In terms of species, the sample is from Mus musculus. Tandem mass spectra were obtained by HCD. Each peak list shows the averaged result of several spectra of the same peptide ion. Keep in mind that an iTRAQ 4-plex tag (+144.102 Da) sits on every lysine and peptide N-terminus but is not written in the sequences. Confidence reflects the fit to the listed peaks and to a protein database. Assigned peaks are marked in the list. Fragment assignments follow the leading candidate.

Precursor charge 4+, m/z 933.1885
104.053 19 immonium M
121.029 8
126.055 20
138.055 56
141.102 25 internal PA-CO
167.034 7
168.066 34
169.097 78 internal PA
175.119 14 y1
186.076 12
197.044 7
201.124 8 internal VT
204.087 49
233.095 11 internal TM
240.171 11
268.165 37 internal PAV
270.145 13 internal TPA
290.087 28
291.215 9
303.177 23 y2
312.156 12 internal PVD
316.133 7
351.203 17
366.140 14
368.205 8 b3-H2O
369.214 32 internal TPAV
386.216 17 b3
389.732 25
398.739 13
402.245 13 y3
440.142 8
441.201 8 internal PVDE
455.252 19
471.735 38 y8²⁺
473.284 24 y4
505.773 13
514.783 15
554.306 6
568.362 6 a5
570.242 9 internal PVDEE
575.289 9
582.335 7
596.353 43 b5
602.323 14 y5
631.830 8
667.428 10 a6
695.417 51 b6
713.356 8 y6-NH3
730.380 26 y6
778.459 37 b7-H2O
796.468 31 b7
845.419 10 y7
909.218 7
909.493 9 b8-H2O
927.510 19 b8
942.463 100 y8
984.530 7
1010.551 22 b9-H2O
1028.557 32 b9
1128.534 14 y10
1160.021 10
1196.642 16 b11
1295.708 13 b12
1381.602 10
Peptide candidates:
#1 GPSPLVTMTPAVPAVT[+79.9663]PVDEESSDGEPDQEAVQR - tentative
#2 GPSPLVTMTPAVPAVTPVDEESS[+79.9663]DGEPDQEAVQR - speculative
#3 GPSPLVTMTPAVPAVTPVDEES[+79.9663]SDGEPDQEAVQR - speculative
Protein: Serine/threonine-protein kinase SIK3 (Sik3, Q6P4S6)